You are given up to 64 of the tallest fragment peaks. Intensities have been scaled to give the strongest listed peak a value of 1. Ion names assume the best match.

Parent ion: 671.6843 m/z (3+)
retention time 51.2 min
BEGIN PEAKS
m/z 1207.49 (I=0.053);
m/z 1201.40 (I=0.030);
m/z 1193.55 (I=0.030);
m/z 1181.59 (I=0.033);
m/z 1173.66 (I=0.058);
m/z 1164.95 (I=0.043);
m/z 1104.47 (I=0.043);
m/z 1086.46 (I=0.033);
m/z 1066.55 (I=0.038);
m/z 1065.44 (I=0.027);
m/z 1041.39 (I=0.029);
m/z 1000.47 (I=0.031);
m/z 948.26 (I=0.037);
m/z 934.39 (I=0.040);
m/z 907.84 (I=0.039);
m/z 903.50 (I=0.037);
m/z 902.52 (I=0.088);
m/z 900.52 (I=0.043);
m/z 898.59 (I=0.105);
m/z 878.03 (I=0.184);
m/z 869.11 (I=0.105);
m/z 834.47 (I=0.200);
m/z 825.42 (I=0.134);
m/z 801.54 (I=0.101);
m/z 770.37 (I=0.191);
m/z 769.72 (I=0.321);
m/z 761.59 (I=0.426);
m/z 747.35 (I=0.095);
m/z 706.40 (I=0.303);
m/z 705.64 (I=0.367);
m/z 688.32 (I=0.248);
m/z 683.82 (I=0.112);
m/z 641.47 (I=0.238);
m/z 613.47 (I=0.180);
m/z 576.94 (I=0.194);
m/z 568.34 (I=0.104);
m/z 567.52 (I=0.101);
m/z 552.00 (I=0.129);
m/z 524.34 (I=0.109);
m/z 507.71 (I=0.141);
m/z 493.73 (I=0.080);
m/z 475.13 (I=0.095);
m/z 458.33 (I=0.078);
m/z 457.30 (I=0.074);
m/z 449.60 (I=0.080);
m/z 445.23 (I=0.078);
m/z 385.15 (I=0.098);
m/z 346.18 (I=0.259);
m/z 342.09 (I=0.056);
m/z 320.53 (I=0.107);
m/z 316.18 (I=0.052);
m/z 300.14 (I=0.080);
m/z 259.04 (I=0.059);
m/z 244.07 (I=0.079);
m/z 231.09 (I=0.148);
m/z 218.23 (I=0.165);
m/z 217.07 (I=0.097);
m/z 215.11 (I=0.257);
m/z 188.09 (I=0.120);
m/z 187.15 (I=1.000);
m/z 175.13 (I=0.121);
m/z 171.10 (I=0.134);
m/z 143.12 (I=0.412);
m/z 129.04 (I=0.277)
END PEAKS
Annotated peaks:
ion	m/z
y(1)	175.13
y(7)++	449.60
y(10)++	576.94
y(11)++	641.47
y(12)++	705.64
y(13)++	770.37
y(14)++	834.47
y(15)++	878.03
b(2)	259.04
b(3)	346.18
b(4)	475.13
y(15)-H2O++	869.11
b(4)-H2O	457.30
a(2)	231.09
y(10)+++ or y(6)++	385.15
Interpretation: (pyro)-QFSEQEEAALKEPIVRR [high]
Modifications: cyclisation to pyroglutamate on the N-terminus
Molecular formula: C88H141N25O29
Theoretical neutral mass: 2012.0327 Da
Error: -0.8 ppm
Matched intensity: 27%
Bonds covered: 8 of 16
Observed mass: 2012.031 Da
Stretches of unproven order: Q1-F2, A8-L10, K11-R16

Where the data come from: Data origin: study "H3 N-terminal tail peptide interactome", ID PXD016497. Sample species: Xenopus laevis. Recorded for this sample: material: egg extract; extract: biotinylated H3.3 N-terminal tail peptide pull-down, streptavidin beads. Protein digestion was performed with trypsin. Instrument and fragmentation method: Orbitrap Fusion, HCD. Low-resolution MS/MS; allow 0.5 m/z on fragment masses.